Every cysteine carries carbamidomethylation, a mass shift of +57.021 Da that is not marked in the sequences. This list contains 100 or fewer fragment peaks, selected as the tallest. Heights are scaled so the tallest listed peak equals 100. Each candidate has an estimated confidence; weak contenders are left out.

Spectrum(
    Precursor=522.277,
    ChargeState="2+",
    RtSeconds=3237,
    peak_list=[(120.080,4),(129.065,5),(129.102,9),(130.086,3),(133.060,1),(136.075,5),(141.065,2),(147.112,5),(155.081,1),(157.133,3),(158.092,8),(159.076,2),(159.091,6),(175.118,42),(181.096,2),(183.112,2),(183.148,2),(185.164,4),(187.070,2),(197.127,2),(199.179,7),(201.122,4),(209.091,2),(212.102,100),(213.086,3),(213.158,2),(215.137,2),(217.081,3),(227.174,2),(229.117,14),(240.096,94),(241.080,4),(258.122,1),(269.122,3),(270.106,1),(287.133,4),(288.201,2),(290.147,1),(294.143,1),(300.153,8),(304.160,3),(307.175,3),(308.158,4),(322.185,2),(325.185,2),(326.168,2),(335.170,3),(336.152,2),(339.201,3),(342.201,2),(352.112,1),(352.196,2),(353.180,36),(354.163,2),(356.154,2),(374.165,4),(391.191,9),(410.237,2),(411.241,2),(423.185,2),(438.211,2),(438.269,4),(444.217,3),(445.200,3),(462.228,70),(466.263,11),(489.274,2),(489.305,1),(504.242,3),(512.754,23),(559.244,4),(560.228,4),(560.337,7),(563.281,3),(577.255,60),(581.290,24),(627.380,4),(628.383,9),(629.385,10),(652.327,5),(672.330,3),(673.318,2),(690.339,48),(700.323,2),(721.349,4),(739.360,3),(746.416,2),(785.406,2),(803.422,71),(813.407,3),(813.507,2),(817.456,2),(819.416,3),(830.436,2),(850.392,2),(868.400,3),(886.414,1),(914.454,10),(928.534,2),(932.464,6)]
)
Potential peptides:
1. EPAWAATGLK (fairly confident)
Modifications: none
Calculated monoisotopic mass: 1042.5447 Da
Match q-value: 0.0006
Organism: Mus musculus
Measured neutral mass: 1042.539 Da
Residues the ladder does not order: E1-P2, A6-L9
Peaks accounted for:
  147.112 y1
  489.305 y5
  560.337 y6
  746.416 y7
  817.456 y8
  129.102 y1-H2O
  130.086 y1-NH3
  209.091 b2-H2O
  159.091 imm(W)

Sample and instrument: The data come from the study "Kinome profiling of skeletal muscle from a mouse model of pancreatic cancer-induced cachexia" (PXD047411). Taxon: Mus musculus. Conditions of this sample: strain: C57BL/6J; material: quadriceps muscle; extract: multiplexed kinase inhibitor bead enrichment. The protease used was trypsin. Precursors were fragmented using HCD; instrument: Q Exactive HF.